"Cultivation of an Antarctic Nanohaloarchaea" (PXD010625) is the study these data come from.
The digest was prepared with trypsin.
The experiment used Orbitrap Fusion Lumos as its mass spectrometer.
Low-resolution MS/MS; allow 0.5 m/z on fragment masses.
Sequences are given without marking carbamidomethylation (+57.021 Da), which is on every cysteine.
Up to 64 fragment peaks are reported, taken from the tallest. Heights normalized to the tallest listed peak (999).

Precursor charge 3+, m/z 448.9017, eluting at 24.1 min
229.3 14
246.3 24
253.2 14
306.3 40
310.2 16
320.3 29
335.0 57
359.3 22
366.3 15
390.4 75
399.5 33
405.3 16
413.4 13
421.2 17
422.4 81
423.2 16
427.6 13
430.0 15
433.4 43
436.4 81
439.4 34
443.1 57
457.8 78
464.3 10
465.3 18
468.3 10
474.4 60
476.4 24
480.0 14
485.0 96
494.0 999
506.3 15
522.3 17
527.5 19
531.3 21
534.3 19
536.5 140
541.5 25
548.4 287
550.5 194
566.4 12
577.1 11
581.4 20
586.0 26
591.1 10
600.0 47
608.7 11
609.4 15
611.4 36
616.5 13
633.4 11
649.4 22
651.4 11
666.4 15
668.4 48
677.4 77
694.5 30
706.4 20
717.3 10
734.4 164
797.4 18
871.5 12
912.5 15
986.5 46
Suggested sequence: RYLDEGHDIVK
Probability: 99%
Chemical formula: C59H93N17O19; Theoretical neutral mass: 1343.6834 Da; Intensity explained: 69%; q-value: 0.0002; Precursor neutral mass: 1343.683 Da
What each peak is: 494.0 [b8(2+)] | 548.4 [b4] | 550.5 [b9(2+)] | 734.4 [b6] | 485.0 [b8-H2O(2+)] | 436.4 [b7(2+)] | 677.4 [b5] | 474.4 [y4] | 335.0 [y6(2+)] | 668.4 [y6] | 600.0 [b10(2+)] | 986.5 [b8] | 433.4 [b3] | 306.3 [y5(2+)] | 611.4 [y5] | 399.5 [y7(2+)] | 320.3 [b2] | 246.3 [y2] | 359.3 [y3] | 531.3 [b4-NH3]